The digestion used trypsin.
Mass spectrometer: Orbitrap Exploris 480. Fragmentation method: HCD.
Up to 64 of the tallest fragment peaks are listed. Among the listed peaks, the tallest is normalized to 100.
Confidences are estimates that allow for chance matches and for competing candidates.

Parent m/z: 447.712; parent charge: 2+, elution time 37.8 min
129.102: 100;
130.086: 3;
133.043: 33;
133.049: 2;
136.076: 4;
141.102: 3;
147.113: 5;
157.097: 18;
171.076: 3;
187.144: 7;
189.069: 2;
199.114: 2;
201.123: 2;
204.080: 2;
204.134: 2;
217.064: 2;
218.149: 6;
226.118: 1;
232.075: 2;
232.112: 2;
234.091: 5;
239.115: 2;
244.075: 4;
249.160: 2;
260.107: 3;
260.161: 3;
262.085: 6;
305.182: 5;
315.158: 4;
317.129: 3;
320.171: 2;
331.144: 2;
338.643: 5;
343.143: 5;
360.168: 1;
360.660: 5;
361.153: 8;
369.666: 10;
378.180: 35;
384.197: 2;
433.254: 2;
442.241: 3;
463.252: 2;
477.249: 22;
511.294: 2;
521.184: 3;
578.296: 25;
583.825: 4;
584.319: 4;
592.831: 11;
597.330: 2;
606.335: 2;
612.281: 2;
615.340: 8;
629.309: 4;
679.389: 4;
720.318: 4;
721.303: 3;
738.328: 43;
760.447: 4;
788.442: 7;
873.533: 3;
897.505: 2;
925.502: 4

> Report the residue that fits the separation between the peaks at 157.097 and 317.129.
With a residue mass of 160.031, cysteine (C) with carbamidomethylation matches the gap of 160.032.

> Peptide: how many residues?
Residues: 8.

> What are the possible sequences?
GVC(cam)TVC(cam)AK
Assignment confidence: 99%
Could also be: none in contention

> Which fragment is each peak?
129.102: a2, 130.086: y1-NH3, 133.043: immonium C(cam), 147.113: y1, 157.097: b2, 201.123: y2-NH3, 204.080: internal-C(cam)A-CO, 218.149: y2, 232.075: internal-C(cam)A, 232.112: internal-VC(cam)-CO, 234.091: internal-C(cam)T-CO, 244.075: internal-C(cam)T-H2O, 260.107: internal-VC(cam), 262.085: internal-C(cam)T, 317.129: b3, 331.144: internal-VC(cam)A, 360.168: y3-H2O, 360.660: y6-H2O++, 361.153: y3-NH3, 369.666: y6++, 378.180: y3, 477.249: y4, 521.184: internal-C(cam)TVC(cam), 578.296: y5, 720.318: y6-H2O, 721.303: y6-NH3, 738.328: y6

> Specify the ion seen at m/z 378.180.
You are looking at y3 at m/z 378.180, which corresponds to the last 3 residues (CAK), charge 1+.

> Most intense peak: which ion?
m/z 129.102 is due to a2, that is, the first 2 residues (GV), charge 1+, minus CO.

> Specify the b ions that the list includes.
b2 and b3.

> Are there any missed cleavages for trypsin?
Missed sites: 0.